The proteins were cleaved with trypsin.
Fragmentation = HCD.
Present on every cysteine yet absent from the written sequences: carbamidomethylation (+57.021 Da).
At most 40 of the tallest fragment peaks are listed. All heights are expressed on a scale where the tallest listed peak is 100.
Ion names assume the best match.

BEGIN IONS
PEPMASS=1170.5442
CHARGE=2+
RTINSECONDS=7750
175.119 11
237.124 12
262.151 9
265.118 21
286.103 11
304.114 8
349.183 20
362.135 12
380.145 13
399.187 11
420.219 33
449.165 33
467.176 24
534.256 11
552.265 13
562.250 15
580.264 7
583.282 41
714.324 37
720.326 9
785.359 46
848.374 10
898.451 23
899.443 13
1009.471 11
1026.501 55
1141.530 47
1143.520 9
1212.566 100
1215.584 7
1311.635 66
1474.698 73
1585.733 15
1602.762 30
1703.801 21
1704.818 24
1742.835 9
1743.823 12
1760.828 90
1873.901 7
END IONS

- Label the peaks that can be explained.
  175.119 = y1+ | 237.124 = a2+ | 262.151 = y2+ | 265.118 = b2+ | 286.103 = internal-TDS-H2O | 304.114 = internal-TDS | 349.183 = y3+ | 362.135 = b3-H2O+ | 380.145 = b3+ | 420.219 = y4+ | 449.165 = b4-H2O+ | 467.176 = b4+ | 552.265 = a5+ | 562.250 = b5-H2O+ | 580.264 = b5+ | 583.282 = y5+ | 714.324 = y6+ | 720.326 = b7-H2O+ | 785.359 = y7+ | 848.374 = b8-H2O+ | 898.451 = y8+ | 1009.471 = y9-NH3+ | 1026.501 = y9+ | 1141.530 = y10+ | 1212.566 = y11+ | 1311.635 = y12+ | 1474.698 = y13+ | 1585.733 = y14-NH3+ | 1602.762 = y14+ | 1703.801 = y15+ | 1704.818 = y15+ M+1 | 1760.828 = y16+ | 1873.901 = y17+

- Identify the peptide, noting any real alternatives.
  YTDSIGTQYVADQLAMYASSR (confidence 99%)

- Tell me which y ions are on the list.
  y1, y2, y3, y4, y5, y6, y7, y8, y9, y10, y11, y12, y13, y14, y15, y16 and y17.